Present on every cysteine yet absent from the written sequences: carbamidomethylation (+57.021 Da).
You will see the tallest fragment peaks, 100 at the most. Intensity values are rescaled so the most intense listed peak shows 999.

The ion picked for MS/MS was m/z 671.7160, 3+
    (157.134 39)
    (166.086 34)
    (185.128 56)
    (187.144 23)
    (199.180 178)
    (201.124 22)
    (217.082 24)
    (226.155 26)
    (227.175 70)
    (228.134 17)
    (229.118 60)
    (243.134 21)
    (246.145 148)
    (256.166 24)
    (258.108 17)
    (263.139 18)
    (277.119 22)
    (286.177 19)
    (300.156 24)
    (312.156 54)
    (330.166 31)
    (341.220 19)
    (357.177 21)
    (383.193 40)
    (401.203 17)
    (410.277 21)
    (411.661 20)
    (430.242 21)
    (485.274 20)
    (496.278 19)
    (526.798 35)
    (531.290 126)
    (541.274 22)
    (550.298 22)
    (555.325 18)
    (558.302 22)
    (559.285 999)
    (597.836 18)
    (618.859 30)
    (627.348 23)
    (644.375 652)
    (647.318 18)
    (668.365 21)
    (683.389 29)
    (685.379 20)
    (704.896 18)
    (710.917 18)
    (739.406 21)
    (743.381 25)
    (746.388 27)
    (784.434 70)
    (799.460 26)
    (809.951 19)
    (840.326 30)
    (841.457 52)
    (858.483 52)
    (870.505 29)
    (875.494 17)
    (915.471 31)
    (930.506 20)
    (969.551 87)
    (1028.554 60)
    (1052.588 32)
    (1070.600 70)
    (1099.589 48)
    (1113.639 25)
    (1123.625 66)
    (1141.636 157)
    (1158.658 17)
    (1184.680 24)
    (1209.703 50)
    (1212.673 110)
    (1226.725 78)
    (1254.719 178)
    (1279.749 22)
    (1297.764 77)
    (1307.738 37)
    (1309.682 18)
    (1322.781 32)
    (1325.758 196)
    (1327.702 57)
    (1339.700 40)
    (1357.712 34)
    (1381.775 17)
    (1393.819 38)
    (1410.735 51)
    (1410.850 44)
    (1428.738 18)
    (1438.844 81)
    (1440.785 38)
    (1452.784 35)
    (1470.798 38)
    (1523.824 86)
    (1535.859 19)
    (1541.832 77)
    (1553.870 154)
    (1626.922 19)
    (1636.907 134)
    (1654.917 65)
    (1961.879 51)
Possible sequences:
- IIGDRQTGKTAIAIDTIIN [very high, 99%]
Mods: none | Chemical formula: C87H153N25O29 | Explained intensity: 40% | Cleavages seen: 14 of 18 | Protein's organism: Caenorhabditis elegans | Precursor neutral mass: 2012.126 Da | Peptide ends: one end was not made by the enzyme
Fragment ions: {"199.180": "a2+", "227.175": "b2+", "228.134": "y2-H2O+", "229.118": "y2-NH3+", "246.145": "y2+", "256.166": "int. AIA", "286.177": "int. TAI", "300.156": "int. AID", "312.156": "int. IDT-H2O", "330.166": "int. IDT", "341.220": "y3-H2O+", "401.203": "int. AIDT", "485.274": "b9++", "526.798": "b10-H2O++", "555.325": "b5+", "618.859": "b12-H2O++", "683.389": "b6+", "710.917": "b14-H2O++", "784.434": "b7+", "841.457": "b8+", "875.494": "b17-H2O++", "969.551": "b9+", "1052.588": "b10-H2O+", "1070.600": "b10+", "1113.639": "a11+", "1123.625": "b11-H2O+", "1141.636": "b11+", "1226.725": "a12+", "1254.719": "b12+", "1297.764": "a13+", "1307.738": "b13-H2O+", "1325.758": "b13+", "1410.850": "a14+", "1438.844": "b14+", "1535.859": "b15-H2O+", "1553.870": "b15+", "1626.922": "a16+", "1636.907": "b16-H2O+", "1654.917": "b16+"}

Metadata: Organism(s): Caenorhabditis elegans. The study asks whether the disordered C-terminal domain of the synaptonemal complex protein SYP-4 carries phosphorylation sites that regulate meiotic crossovers in C. elegans. HA-tagged SYP-4 was immunoprecipitated from meiotic nuclei of synchronised young adults (three biological replicates; two trypsin-digested, one chymotrypsin-digested) and analysed for phosphosites. There are no treatment or genotype comparisons. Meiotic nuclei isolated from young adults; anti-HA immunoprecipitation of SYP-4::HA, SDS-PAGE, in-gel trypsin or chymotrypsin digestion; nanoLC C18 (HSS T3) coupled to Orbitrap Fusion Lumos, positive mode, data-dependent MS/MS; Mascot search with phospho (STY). The sample: strain: syp-4::ha(ie29); gfp::cosa-1(meIs8); genotype: HA-tagged SYP-4, GFP-tagged COSA-1; material: meiotic nuclei from germline; time: young adult (48 hours after L1); medium: peptone-enriched nematode growth medium with E. coli OP50; treatment: bait: anti-HA antibody (SYP-4::HA); extract: anti-HA immunoprecipitation, in-gel digestion. Peptides were generated by digestion with chymotrypsin.